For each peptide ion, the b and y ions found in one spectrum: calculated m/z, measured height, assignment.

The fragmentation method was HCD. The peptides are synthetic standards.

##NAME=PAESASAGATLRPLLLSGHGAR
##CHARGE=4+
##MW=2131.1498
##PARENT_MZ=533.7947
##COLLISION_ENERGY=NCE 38
m/z	RelativeIntensity	annotation
169.097	53	b2
175.119	17	y1
220.622	21	y4(2+)
233.130	2	y7(3+)
246.156	2	y2
249.133	6	y5(2+)
292.649	13	y6(2+)
298.140	26	b3
303.178	21	y3
349.191	6	y7(2+)
385.172	8	b4
440.236	12	y4
456.209	5	b5
497.258	22	y5
506.967	2	y15(3+)
510.801	4	y10(2+)
530.646	3	y16(3+)
543.241	6	b6
556.788	6	b12(2+)
583.336	2	y18(3+)
584.290	56	y6
588.852	5	y11(2+)
605.315	3	b13(2+)
645.394	9	y12(2+)
653.353	2	b21(3+)
661.857	10	b14(2+)
695.917	27	y13(2+)
697.374	18	y7
718.399	5	b15(2+)
731.436	20	y14(2+)
759.947	100	y15(2+)
795.465	55	y16(2+)
810.458	5	y8
838.981	59	y17(2+)
874.500	24	y18(2+)
918.016	27	y19(2+)
1020.595	16	y10
END

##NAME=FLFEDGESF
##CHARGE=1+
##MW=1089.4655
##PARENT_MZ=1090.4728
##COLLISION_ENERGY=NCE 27
m/z	RelativeIntensity	annotation
253.118	25	y2
261.160	100	b2
408.228	33	b3
537.271	31	b4
554.209	25	y5
652.298	57	b5
683.252	25	y6
709.319	35	b6
830.320	39	y7
838.362	46	b7
925.394	36	b8
943.404	12	y8
END

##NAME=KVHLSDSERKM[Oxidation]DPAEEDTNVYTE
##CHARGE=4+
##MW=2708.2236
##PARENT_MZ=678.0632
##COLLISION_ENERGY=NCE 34
m/z	RelativeIntensity	annotation
148.060	69	y1
228.171	7	b2
249.108	100	y2
365.230	9	b3
412.171	7	y3
478.314	7	b4
481.573	5	b12(3+)
537.603	7	b14(3+)
580.618	6	b15(3+)
623.632	6	b16(3+)
661.974	12	b17(3+)
680.373	7	b6
695.657	10	b18(3+)
721.856	29	b12(2+)
733.671	45	b19(3+)
766.694	10	b20(3+)
805.901	7	b14(2+)
870.423	9	b15(2+)
992.457	7	b17(2+)
1042.981	4	b18(2+)
1100.003	20	b19(2+)
1149.537	4	b20(2+)
END

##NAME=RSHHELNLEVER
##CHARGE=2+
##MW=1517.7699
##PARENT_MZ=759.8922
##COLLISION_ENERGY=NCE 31
m/z	RelativeIntensity	annotation
175.119	3	y1
244.140	1	b2
381.199	1	b3
403.230	2	y3
437.718	1	b7(2+)
494.260	1	b8(2+)
518.258	1	b4
558.781	2	b9(2+)
569.796	1	y9(2+)
608.315	1	b10(2+)
638.326	1	y10(2+)
647.301	1	b5
672.836	1	b11(2+)
681.842	1	y11(2+)
759.400	8	y6
760.385	100	b6
872.484	1	y7
874.428	1	b7
987.512	1	b8
1001.526	1	y8
1116.554	1	b9
1138.585	1	y9
1215.623	1	b10
1275.644	1	y10
1344.666	2	b11
1362.676	1	y11
END